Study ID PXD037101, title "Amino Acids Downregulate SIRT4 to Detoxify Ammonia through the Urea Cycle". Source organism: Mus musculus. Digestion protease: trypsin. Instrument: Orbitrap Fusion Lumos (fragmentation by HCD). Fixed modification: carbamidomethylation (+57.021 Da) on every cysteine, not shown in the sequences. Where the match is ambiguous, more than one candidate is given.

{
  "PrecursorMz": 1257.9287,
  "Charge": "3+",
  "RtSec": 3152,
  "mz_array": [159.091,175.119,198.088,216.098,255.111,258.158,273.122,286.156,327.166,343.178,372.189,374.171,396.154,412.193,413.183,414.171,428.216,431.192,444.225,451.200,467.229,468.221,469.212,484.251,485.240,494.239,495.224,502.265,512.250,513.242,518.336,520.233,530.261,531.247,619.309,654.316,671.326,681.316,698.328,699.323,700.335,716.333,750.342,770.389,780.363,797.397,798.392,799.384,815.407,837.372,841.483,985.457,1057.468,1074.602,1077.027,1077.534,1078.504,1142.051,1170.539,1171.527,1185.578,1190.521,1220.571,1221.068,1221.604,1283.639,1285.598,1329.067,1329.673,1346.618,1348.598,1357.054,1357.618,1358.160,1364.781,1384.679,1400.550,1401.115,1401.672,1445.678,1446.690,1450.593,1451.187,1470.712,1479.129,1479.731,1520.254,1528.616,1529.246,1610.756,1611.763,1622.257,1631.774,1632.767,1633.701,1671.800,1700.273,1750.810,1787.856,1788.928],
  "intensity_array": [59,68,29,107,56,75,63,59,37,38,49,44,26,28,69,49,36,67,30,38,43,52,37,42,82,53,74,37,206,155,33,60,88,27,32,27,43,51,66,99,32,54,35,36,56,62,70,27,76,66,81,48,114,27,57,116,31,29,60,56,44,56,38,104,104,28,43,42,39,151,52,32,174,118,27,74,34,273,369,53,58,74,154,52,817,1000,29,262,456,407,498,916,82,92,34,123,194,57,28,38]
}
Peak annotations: no ion series assigned
Likeliest peptide: not identified
Precursor neutral mass: 3770.764 Da